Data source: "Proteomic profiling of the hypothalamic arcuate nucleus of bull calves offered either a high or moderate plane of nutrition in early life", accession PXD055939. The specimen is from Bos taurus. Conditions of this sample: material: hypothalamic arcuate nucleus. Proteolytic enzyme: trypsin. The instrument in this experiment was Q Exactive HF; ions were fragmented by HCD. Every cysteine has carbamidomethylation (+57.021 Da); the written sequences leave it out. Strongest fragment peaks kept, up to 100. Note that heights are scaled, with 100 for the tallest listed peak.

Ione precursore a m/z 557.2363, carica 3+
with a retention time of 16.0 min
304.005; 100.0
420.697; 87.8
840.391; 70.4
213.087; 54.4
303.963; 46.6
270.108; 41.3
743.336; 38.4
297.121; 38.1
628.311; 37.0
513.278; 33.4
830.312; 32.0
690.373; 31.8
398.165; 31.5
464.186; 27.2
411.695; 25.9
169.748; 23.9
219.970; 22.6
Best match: GPDQTTDDPDDTAGHK
Estimated probability: 0.90
Alternative assignments: -
Modifications: none | Elemental formula: C66H100N20O31 | Precursor mass error: +0.4 ppm | Share of listed intensity explained: 61% | Backbone bonds with an ion: 6 of 15 | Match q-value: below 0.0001 | Residues whose order the peaks leave open: G1-D3, T5-D8, T12-K16
Peak identities:
  420.697 y8^2+
  840.391 y8
  213.087 int PD
  270.108 b3
  743.336 y7
  628.311 y6
  513.278 y5
  830.312 b8
  398.165 b4
  411.695 y8-18^2+